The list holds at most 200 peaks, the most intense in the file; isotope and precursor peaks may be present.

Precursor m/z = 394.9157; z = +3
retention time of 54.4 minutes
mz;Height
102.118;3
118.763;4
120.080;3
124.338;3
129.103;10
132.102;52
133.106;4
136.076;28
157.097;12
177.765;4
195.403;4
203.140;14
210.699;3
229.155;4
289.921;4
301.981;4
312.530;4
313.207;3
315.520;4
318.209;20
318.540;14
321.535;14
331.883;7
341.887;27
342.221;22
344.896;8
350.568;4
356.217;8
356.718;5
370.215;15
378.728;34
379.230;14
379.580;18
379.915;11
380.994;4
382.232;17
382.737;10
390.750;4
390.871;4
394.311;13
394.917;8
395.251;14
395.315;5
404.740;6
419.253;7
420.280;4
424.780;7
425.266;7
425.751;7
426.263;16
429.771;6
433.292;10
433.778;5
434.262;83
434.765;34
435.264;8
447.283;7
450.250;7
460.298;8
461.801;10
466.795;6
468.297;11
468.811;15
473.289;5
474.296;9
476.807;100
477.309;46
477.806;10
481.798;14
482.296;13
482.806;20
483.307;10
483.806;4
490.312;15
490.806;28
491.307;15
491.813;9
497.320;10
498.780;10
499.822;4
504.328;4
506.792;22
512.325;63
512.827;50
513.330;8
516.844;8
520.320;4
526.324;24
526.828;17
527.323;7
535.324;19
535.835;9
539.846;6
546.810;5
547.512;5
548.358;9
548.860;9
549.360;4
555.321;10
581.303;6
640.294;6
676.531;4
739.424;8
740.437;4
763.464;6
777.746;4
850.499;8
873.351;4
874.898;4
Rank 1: SPLRREKLAL
Estimated confidence: 0.50
Alternatives: SPIRREKLAL (prob. 0.50)
Measured neutral mass: 1181.725 Da
Assignments under the best match: y1 (132.102); y1 13C (133.106); a2 (157.097); y2 (203.140); b6^2+ (370.215); precursor^3+ (394.917); b7-NH3^2+ (425.751); b7^2+ (434.262); b7^2+ 13C (434.765); b7^2+ 13C2 (435.264); b8-H2O^2+ (481.798); b8-H2O^2+ 13C (482.296); b8^2+ (490.806); b8^2+ 13C (491.307); b8^2+ 13C2 (491.813); b9^2+ (526.324); b9^2+ 13C (526.828); y9-NH3^2+ (539.846); y9^2+ (548.358); y9^2+ 13C (548.860); y9^2+ 13C2 (549.360); b6 (739.424); b7-NH3 (850.499)

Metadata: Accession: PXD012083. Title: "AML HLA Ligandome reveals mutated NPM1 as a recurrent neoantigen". The sample was obtained from Homo sapiens. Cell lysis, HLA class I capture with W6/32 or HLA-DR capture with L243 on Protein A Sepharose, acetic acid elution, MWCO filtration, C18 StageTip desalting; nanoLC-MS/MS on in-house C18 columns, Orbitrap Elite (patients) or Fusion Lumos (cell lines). The sample: material: peripheral blood mononuclear cells; clinical group: acute myeloid leukemia; extract: HLA-bound peptides (immunoprecipitation). Take into account that no protease digestion was applied to these peptides. Fragmentation type: HCD.